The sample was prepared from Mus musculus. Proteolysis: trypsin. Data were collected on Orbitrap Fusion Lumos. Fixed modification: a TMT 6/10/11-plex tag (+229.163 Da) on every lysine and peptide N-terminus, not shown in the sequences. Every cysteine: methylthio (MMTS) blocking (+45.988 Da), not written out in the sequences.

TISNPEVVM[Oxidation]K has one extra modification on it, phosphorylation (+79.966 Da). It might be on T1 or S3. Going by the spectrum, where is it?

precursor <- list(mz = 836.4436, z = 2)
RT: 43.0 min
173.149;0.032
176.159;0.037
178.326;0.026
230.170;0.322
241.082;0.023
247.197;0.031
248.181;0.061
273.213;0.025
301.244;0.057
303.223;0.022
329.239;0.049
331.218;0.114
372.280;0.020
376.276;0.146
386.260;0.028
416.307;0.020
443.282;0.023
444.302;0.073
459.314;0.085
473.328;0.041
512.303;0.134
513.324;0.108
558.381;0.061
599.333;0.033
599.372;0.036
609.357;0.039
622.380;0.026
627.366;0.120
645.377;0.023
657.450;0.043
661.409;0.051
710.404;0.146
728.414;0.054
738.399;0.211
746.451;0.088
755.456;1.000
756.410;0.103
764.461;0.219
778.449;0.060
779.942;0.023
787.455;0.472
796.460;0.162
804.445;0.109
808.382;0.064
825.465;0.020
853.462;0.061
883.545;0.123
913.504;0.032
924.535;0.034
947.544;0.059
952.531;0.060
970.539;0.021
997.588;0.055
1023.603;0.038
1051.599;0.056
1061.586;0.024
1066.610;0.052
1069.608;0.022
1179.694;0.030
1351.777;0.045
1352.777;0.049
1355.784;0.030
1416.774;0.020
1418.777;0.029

The modification is on S3: TIS[Phospho]NPEVVM[Oxidation]K. Evidence: b1 at 331.218 and b2 at 444.302. Fits S3. Does not fit T1.

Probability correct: 0.99
Ions assigned: 230.17: cleaved tag | 303.22: a1 | 331.22: b1 | 376.28: y1 | 416.31: a2 | 444.30: b2 | 459.31: y2-CH4SO | 513.32: b3-H3PO4 | 558.38: y3-CH4SO | 622.38: y3 | 627.37: b4-H3PO4 | 657.45: y4-CH4SO | 787.46: prec-H3PO4++ | 804.45: prec-CH4SO++ | 853.46: b6-H3PO4 | 883.55: y6-CH4SO | 947.54: y6 | 952.53: b7-H3PO4 | 997.59: y7-CH4SO | 1051.60: b8-H3PO4 | 1061.59: y7